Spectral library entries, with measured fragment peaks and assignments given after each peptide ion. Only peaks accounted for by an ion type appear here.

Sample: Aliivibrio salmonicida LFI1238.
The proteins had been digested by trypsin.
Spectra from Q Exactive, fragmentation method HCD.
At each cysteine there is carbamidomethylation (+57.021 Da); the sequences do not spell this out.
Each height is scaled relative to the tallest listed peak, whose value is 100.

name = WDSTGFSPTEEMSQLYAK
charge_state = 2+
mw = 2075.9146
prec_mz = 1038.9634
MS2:
147.113[31%] (y1), 159.092[99%] (Imm-W), 216.098[13%] (SQ internal), 218.150[38%] (y2), 235.108[12%] (FS internal), 274.118[14%] (a2),
302.113[53%] (b2), 371.136[14%] (b3-18), 381.213[42%] (y3), 389.145[27%] (b3), 457.192[27%] (PTEE internal), 472.182[12%] (b4-18),
494.297[26%] (y4), 588.234[12%] (PTEEM internal), 709.387[30%] (y6), 840.428[22%] (y7), 969.471[20%] (y8), 1098.514[13%] (y9),
1199.558[12%] (y10), 1296.615[100%] (y11), 1383.643[54%] (y12), 1587.732[17%] (y14)
Probability: 99%

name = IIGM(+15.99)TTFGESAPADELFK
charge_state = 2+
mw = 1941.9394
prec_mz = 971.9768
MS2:
147.113[16%] (y1), 199.180[54%] (a2), 205.064[32%] (GM(+15.99) internal), 227.175[20%] (b2), 231.080[7%] (M(+15.99)T-18 internal), 245.077[7%] (DE internal),
249.090[10%] (M(+15.99)T internal), 284.124[32%] (PAD internal), 284.197[42%] (b3), 288.101[20%] (GM(+15.99)T-18 internal), 294.181[30%] (y2), 306.112[17%] (GM(+15.99)T internal),
318.148[13%] (IGM(+15.99) internal), 407.265[16%] (y3), 413.166[29%] (PADE internal), 431.232[12%] (b4), 518.297[8%] (y4-18), 526.251[18%] (PADEL internal),
536.308[27%] (y4), 651.335[12%] (y5), 673.320[9%] (PADELF internal), 801.414[6%] (y7-18), 819.424[100%] (y7), 890.461[26%] (y8),
977.493[45%] (y9), 1106.534[12%] (y10), 1163.557[73%] (y11), 1310.627[38%] (y12), 1411.674[20%] (y13), 1512.719[15%] (y14)
Probability: 99%

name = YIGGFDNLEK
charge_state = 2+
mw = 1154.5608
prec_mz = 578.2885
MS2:
84.045[4%] (Imm-E-18), 84.081[9%] (Imm-K-17), 86.097[80%] (Imm-L/I), 87.056[3%] (Imm-N), 102.055[4%] (Imm-E), 120.081[12%] (Imm-F),
129.102[11%] (y1-18), 130.086[4%] (y1-17), 136.076[100%] (Imm-Y), 147.113[6%] (y1), 215.139[14%] (LE-28 internal), 243.134[13%] (LE internal),
249.160[73%] (a2), 258.145[3%] (y2-18), 276.155[3%] (y2), 277.154[6%] (b2), 389.238[2%] (y3), 503.283[3%] (y4),
879.420[16%] (y8)
Probability: 99%